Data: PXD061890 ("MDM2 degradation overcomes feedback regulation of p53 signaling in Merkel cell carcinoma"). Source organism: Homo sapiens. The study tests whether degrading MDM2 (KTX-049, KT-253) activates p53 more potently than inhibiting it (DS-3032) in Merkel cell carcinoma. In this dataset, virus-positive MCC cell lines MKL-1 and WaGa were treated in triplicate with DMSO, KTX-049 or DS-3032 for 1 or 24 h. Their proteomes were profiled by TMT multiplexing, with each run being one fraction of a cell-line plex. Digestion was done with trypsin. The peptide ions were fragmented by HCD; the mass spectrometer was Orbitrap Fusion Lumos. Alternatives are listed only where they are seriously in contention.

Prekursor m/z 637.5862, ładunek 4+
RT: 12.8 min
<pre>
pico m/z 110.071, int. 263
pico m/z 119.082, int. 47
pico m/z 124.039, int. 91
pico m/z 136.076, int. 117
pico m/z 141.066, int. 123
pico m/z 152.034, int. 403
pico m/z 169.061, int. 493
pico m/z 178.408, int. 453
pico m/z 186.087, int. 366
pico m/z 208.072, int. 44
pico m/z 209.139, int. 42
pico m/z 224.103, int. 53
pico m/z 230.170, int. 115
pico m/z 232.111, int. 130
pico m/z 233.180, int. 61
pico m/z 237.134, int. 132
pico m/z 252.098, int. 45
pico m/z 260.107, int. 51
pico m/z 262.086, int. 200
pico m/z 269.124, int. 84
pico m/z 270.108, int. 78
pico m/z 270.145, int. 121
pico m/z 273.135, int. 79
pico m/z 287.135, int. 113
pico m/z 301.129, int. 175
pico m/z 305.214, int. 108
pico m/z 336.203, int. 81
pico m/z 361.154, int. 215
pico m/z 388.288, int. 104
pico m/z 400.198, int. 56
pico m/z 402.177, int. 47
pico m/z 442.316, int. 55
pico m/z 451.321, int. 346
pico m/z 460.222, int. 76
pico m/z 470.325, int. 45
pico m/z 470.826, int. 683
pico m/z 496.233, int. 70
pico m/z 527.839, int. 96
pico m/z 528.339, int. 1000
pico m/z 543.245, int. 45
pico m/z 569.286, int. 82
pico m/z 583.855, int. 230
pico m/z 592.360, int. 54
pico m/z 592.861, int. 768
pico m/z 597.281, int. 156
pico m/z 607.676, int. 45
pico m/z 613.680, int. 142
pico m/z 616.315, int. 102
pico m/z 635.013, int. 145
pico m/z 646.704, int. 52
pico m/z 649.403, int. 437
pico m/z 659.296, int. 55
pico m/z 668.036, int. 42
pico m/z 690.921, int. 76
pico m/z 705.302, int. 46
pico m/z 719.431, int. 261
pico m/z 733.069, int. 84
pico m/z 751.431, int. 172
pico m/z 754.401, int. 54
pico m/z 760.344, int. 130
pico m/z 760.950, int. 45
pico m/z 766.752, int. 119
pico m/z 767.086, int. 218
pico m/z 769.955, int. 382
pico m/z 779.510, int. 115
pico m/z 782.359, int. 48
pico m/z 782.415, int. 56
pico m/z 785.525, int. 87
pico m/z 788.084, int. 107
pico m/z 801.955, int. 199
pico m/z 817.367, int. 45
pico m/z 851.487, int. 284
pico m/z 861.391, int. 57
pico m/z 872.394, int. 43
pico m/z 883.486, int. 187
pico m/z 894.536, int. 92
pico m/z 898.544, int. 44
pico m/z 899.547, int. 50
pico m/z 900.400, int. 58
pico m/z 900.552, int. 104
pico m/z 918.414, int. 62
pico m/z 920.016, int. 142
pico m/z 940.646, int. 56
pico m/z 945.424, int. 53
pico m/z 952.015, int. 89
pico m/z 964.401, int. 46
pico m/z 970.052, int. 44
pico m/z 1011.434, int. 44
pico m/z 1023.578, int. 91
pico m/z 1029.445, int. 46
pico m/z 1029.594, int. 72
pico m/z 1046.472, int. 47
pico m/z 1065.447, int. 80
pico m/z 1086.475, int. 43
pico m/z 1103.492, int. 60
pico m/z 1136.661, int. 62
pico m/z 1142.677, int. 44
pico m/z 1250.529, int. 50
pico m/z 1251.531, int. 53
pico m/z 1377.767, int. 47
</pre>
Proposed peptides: {"GQTC(+57.02)VVHYTGM(+15.99)LEDGK(+304.21)K(+304.21)": 0.99}
PTMs: carbamidomethylation on C4, oxidation on M11, a TMTpro tag on K16 and a TMTpro tag on K17
Molecular formula: C97[13C]14H181N25[15N]4O34S2
Theoretical neutral mass: 2546.3118 Da
Error: +1.5 ppm
Share of listed intensity explained: 67%
Protein match: Peptidyl-prolyl cis-trans isomerase FKBP1A (FKBP1A, P62942)
Position in protein: 20-36
Observed mass: 2546.316 Da
Order taken from the database: G1-Q2, C4-V5
Annotation:
110.071: imm. H
136.076: imm. Y
169.061: b2-NH3
186.087: b2
209.139: int VH-CO
232.111: int C(+57.02)V-CO
237.134: int VH
260.107: int C(+57.02)V
262.086: int TC(+57.02)
269.124: b3-H2O
270.108: b3-NH3
273.135: int HY-CO
287.135: b3
301.129: int HY
305.214: whole tag
336.203: int VVH
361.154: int TC(+57.02)V
400.198: int VHY
402.177: int HYT
442.316: y2++
451.321: y1
460.222: int TC(+57.02)VV
470.826: y3++
496.233: int C(+57.02)VVH
528.339: y4++
543.245: b10-H2O++
583.855: y5-H2O++
592.861: y5++
635.013: y11+++
649.403: y6++
668.036: y12+++
719.431: y8-CH4SO++
751.431: y8++
754.401: y14+++
769.955: y9-CH4SO++
782.359: b7
788.084: y15+++
801.955: y9++
851.487: y10-CH4SO++
883.486: y10++
920.016: y11-CH4SO++
940.646: y3
945.424: b8
952.015: y11++
1029.445: b9-NH3
1046.472: b9
1086.475: b10-NH3
1103.492: b10
1250.529: b11
1251.531: b11 13C